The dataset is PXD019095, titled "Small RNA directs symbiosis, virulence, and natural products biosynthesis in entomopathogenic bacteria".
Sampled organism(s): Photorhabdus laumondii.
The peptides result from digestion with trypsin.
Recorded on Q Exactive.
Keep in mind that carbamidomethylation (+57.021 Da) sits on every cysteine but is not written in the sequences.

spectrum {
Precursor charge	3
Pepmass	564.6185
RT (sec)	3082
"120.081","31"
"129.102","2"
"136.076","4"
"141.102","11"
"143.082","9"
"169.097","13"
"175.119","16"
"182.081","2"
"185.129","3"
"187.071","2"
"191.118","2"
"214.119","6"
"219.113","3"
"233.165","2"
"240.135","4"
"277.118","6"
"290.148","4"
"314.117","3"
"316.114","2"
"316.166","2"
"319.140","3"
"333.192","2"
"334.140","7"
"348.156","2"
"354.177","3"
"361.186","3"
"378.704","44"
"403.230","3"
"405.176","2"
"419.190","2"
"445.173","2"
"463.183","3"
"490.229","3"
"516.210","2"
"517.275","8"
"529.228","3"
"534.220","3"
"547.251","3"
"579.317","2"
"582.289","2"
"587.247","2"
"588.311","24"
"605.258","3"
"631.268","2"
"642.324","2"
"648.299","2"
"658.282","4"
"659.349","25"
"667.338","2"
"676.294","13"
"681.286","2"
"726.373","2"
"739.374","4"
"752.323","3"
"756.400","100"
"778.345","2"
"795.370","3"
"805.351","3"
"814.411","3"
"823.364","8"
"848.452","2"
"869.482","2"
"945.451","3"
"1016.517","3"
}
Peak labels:
- 175.119: y1
- 290.148: y2
- 403.230: y3
- 517.275: y4
- 588.311: y5
- 659.349: y6
- 756.400: y7
- 378.704: y7++
- 869.482: y8
- 143.082: b2
- 214.119: b3
- 361.186: b4
- 490.229: b5
- 547.251: b6
- 676.294: b7
- 823.364: b8
- 642.324: y6-NH3
- 739.374: y7-NH3
- 658.282: b7-H2O
- 805.351: b8-H2O
- 333.192: a4
- 648.299: a7
- 795.370: a8
- 141.102: PA-CO internal
- 169.097: PA internal
- 187.071: EG internal
- 191.118: AF-CO internal
- 219.113: AF internal
- 240.135: PAA internal
- 277.118: FE internal
- 316.114: EGE internal
- 334.140: FEG internal
- 348.156: AFE internal
- 354.177: PAAN internal
- 405.176: AFEG internal
- 419.190: AAFE internal
- 463.183: FEGE internal
- 582.289: PAANID internal
- 120.081: imm(F)
Proposed peptide: AAAFEGEFIPAANIDR, probability 0.99
Theoretical neutral mass: 1690.8315 Da; Mass error: +1.3 ppm; Explained intensity: 86%; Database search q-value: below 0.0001; From protein: Large ribosomal subunit protein uL10 (rplJ, Q7N9A6); Residues: 110-125; Taxon: Photorhabdus laumondii
Another precursor seems to contribute: IAMFELSYR (2+), giving b2 185.129, b3 316.166, y5 667.338, y6 814.411, y7 945.451